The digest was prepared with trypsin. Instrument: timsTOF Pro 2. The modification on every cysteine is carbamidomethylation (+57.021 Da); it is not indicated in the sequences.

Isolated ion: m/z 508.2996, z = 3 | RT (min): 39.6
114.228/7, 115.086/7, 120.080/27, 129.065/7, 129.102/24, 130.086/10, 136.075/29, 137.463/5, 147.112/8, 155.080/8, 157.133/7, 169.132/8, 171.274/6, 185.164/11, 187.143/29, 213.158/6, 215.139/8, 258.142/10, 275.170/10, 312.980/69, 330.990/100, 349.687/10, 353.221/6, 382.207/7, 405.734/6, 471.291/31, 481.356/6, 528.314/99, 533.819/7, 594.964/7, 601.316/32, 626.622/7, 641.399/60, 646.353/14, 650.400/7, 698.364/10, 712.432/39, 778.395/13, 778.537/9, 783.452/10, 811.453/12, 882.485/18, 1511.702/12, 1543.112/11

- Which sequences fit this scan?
  TLKEEPLAIGPVQK
Conf.: 99%

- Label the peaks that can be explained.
  y5 528.31, y6 641.40, y7 712.43, b5 601.32, y4 471.29, a2 187.14, y1-H2O 129.10, b8 882.49, b7 811.45, b6 2+ 349.69, y2 275.17, y1-NH3 130.09, a7 783.45, y2-NH3 258.14, b6 698.36, y1 147.11, b2 215.14, internal GP 155.08, internal GPVQ 382.21

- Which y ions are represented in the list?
  y1, y2, y4, y5, y6 and y7.